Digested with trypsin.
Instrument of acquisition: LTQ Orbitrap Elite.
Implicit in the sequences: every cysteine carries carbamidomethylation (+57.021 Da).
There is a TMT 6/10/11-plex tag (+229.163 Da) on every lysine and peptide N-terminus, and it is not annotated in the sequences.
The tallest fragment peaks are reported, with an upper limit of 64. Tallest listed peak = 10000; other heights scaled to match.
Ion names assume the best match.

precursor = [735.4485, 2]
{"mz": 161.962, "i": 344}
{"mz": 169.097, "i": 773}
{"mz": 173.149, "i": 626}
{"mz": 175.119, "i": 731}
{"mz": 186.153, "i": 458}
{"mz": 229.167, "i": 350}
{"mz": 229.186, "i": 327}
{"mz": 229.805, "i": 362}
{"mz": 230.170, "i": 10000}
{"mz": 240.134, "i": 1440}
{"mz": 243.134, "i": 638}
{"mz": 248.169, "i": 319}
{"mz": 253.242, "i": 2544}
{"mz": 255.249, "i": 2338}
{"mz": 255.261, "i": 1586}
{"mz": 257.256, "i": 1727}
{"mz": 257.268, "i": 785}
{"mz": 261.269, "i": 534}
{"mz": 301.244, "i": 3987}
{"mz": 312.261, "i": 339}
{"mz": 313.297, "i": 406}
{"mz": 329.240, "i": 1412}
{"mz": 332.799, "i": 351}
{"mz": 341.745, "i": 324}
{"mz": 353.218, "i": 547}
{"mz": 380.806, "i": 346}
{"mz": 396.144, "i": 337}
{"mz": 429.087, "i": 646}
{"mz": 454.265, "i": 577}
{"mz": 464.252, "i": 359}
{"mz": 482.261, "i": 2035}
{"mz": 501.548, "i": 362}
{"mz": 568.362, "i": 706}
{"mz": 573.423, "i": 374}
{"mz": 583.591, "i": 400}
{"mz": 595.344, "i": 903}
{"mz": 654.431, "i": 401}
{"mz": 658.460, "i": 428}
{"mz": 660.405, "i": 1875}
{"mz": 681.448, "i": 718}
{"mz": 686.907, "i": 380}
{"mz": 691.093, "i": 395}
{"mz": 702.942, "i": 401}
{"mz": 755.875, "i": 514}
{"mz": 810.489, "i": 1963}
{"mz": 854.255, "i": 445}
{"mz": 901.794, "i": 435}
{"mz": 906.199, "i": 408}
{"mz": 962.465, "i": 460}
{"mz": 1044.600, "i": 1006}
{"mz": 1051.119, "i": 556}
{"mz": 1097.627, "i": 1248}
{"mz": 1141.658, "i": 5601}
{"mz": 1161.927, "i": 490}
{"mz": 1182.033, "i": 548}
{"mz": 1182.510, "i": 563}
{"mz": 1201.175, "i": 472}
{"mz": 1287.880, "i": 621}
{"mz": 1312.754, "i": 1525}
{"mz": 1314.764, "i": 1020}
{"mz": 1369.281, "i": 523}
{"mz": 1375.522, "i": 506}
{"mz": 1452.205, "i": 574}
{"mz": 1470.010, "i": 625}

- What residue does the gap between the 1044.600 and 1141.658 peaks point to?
  A difference of 97.058 is observed; it matches proline (P), residue mass 97.053.

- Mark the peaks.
  tag ion = 230.17, y11 = 1141.66, a1 = 301.24, int. PAALE = 482.26, b6 = 810.49, y6 = 660.41, int. PAA = 240.13, b1 = 329.24, y10 = 1044.60, int. PAALEL = 595.34, y1 = 175.12, b5 = 681.45, b4 = 568.36, int. PAAL = 353.22

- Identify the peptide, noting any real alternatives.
  VPAALELITTGR (99%)